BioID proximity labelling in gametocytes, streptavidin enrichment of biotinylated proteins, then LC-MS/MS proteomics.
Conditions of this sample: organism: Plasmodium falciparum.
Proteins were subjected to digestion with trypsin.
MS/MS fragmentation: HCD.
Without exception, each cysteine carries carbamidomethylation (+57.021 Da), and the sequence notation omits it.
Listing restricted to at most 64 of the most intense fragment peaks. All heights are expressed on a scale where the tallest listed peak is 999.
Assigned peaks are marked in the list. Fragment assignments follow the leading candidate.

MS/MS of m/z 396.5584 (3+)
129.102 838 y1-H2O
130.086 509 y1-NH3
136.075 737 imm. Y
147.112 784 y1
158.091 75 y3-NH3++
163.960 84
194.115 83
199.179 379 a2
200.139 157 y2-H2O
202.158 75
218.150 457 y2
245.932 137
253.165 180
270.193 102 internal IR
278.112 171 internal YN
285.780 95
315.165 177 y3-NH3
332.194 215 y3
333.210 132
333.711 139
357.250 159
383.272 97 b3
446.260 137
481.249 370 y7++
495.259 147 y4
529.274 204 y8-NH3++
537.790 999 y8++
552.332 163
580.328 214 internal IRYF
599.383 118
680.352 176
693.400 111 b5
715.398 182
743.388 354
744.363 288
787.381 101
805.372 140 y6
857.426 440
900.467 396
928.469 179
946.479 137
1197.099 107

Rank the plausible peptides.
IIRYFYNAK [99%]

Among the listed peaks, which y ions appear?
y1, y2, y3, y4, y6, y7 and y8.

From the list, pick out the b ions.
b3 and b5.

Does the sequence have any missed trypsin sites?
The count is 1, after R3.

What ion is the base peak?
Ion: y8++. m/z: 537.790. Corresponds to the last 8 residues (IRYFYNAK), charge 2+.